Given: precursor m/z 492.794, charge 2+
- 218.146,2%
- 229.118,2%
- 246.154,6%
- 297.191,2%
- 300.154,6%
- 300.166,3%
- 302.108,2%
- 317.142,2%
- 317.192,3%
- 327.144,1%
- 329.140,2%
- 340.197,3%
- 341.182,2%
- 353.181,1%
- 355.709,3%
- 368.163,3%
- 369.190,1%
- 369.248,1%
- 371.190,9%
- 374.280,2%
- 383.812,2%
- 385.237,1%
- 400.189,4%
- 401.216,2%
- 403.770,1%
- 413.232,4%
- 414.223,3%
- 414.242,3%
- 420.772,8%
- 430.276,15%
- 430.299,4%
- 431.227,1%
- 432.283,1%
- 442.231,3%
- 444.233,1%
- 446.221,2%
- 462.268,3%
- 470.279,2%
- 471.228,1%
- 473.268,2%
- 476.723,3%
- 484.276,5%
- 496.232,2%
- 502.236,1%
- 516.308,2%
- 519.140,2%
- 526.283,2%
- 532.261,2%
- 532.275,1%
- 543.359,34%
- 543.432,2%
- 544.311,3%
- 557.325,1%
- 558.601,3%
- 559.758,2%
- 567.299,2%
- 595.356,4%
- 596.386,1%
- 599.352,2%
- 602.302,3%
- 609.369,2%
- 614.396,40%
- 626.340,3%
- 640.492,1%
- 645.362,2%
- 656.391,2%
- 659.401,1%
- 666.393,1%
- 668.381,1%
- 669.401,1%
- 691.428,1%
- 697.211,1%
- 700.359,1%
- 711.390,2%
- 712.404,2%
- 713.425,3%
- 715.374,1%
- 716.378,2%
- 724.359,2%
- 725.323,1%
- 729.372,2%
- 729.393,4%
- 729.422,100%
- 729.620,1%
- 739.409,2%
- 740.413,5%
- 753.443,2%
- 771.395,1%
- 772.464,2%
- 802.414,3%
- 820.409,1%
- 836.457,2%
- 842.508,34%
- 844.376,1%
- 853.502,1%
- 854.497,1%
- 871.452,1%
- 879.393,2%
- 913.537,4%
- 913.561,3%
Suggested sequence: AALDALLAAR
How sure: 99%
Modified residues: none; Intensity explained: 61%; Bonds covered: 8 of 9; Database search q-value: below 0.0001; Taxon: Caulobacter vibrioides; Cleavage: one end was not made by the enzyme; Stretches of unproven order: A9-R10
Fragment ions: 246.154 = y2 +AR, 317.192 = y3 +A, 430.276 = y4 +L, 543.359 = y5 +L, 614.396 = y6 +A, 729.422 = y7 +D, 842.508 = y8 +L, 913.537 = y9 +A, 371.190 = b4, 442.231 = b5 +A, 300.166 = y3-NH3, 712.404 = y7-NH3, 353.181 = b4-H2O, 484.276 = parent-NH3++, 229.118 = int(LD), 300.154 = int(ALD), 369.248 = int(ALLA)

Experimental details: Derived from Caulobacter vibrioides NA1000. The proteins had been digested by trypsin. Mass spectrometer: timsTOF Pro.